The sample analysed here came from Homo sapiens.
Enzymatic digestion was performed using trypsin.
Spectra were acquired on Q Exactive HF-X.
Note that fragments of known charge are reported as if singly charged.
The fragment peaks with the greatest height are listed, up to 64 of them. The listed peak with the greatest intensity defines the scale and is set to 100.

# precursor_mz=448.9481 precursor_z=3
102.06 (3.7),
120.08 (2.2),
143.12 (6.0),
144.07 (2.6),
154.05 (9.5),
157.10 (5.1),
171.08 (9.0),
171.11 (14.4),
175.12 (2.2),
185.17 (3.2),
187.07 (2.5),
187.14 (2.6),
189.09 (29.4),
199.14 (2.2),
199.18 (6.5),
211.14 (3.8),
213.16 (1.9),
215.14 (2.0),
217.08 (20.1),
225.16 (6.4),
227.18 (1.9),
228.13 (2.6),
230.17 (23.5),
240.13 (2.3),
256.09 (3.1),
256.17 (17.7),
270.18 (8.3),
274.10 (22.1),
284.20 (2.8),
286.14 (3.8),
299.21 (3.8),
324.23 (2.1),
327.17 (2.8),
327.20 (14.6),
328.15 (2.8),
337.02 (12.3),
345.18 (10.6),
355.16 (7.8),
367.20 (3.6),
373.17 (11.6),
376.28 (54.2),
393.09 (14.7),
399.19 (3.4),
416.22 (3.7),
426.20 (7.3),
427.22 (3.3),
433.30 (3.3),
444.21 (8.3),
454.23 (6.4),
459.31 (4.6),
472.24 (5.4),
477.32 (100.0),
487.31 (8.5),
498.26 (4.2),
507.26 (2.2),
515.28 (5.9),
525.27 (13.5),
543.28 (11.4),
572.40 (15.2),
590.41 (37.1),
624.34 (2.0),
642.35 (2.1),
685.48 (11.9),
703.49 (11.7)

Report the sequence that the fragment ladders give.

Precursor neutral mass is 1343.822 Da (m/z 448.9481, charge state 3+).

From a start of water plus a proton (19.018), the y ions read from the C-terminal end:
y1 376.28: +357.26 = K(+229.16)
y2 477.32: +101.04 = T
y3 590.41: +113.09 = L/I
y4 703.49: +113.08 = L/I
From the end of the y ladder to the whole peptide (MH+): 641.34 = a gap, not read here

b ladder, starting at 1.007 for a proton, read from the N-terminus:
b2 217.08: +216.07 = a mass that would fit D + T, or E + S
b3 274.10: +57.02 = G
b4 373.17: +99.07 = V
b5 472.24: +99.07 = V
b6 543.28: +71.04 = A
b7 642.35: +99.07 = V

That gives [216.07 Da]GVVAVLLTK[TMT6plex]; these steps do not settle the rest. L stands for leucine or isoleucine, which have the same mass.

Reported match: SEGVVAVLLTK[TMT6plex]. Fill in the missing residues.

SE accounts for the 216.07 gap (calc. 216.075).
Its calculated mass is 1343.823 Da, and the precursor gives 1343.822.

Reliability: high
Peak identities: immonium E 102.06, int VA-28 143.12, int GV 157.10, int VA 171.11, int VL-28 185.17, int EG 187.07, int LT-28 187.14, a2 189.09, int VV 199.14, int LL-28 199.18, int VL 213.16, int LT 215.14, b2 217.08, int LL 227.18, intact tag 230.17, b3-18 256.09, int GVV 256.17, int VVA 270.18, b3 274.10, int AVL 284.20, int EGV 286.14, int GVVA 327.20, a4 345.18, b4-18 355.16, b4 373.17, y1 376.28, b5-18 454.23, y2-18 459.31, b5 472.24, y2 477.32, a6 515.28, b6-18 525.27, b6 543.28, y3-18 572.40, y3 590.41, b7-18 624.34, b7 642.35, y4-18 685.48, y4 703.49